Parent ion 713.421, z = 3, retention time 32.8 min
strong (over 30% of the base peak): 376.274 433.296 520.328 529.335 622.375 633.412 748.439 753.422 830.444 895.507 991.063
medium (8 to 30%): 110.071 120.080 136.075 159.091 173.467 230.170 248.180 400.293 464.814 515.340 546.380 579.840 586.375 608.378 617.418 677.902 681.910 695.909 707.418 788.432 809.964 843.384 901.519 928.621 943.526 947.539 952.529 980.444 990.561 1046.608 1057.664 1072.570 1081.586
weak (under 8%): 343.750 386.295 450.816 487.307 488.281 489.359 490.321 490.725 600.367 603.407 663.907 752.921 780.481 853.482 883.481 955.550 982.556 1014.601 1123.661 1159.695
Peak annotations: y1 (376.274), y2 (433.296), y3 (520.328), y4 (633.412), y5 (748.439), y6 (895.507), y7 (1081.586), b2++ (343.750), b3++ (400.293), b4 (928.621), b4++ (464.814), b5 (1057.664), b5++ (529.335), b6++ (622.375), b7++ (695.909), b8++ (753.422), b9++ (809.964), b10++ (853.482), precursor-H2O+++ (707.418), imm(F) (120.080), imm(W) (159.091), intact tag (230.170)
Rank 1: [TMT6plex]-K[TMT6plex]VLEEWFDLSGK[TMT6plex]
Match confidence: almost certain
Mods: a TMT 6/10/11-plex tag on the N-terminus, a TMT 6/10/11-plex tag on K1 and a TMT 6/10/11-plex tag on K12
Molecular formula: C92[13C]12H163N18[15N]3O26
Calculated mass: 2137.2392 Da
Cleavages seen: 10 of 11
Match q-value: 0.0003
Protein: THUMP domain-containing protein (CTHT_0048500, G0SB11)
Location: 226-237
Precursor neutral mass: 2137.241 Da
Order taken from the database: K1-V2
Probably co-isolated: [TMT6plex]-GSLVEDIEIGDYAGIK[TMT6plex] (3+), giving b3 (487.307), y2 (489.359), y3 (546.380), b4 (586.375), y4 (617.418), y5 (780.481), b6 (830.444), b7 (943.526), y7 (952.529), b8 (1072.570)

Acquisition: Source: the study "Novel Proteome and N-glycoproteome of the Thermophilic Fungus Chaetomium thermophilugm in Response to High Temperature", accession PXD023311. Sample origin: Thermochaetoides thermophila. Conditions of this sample: strain: CGMCC 3.17990; material: mycelium; medium: CCM medium; time: 3 days growth; temperature: 30, 50 and 55 °C mixed in one TMT set; fraction: 12. Protease: trypsin. Instrument: Q Exactive Plus, HCD.